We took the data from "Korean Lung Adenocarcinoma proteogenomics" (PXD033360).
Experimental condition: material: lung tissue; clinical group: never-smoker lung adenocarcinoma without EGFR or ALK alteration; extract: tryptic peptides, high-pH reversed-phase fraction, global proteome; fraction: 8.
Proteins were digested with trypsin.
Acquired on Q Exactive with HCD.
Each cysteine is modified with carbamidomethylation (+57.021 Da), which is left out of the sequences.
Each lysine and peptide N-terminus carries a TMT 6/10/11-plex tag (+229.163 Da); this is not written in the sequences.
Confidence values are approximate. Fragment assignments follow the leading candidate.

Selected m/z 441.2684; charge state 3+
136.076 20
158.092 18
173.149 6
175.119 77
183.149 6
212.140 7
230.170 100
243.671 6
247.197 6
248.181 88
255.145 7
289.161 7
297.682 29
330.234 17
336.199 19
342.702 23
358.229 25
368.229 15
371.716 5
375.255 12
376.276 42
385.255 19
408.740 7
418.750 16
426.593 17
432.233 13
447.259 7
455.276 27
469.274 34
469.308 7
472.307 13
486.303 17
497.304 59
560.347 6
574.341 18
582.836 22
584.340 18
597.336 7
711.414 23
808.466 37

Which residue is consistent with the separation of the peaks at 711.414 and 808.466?
The match is proline (P): gap 97.052, residue mass 97.053.

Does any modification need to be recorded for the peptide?
Nope.

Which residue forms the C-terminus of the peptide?
Arginine (R)

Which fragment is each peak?
175.119  y1 +R
385.255  y3 +PL
486.303  y4 +T
711.414  y6 +PQ
808.466  y7 +P
358.229  b1 +Q
418.750  b5(2+)
469.274  b6(2+) +T
574.341  b8(2+) +PL
158.092  y1-NH3
368.229  y3-NH3
597.336  y5-NH3
497.304  b2-NH3
297.682  b3-NH3(2+)
330.234  a1
230.170  tag ion

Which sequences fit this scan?
QRPPQTPLR, probability 99%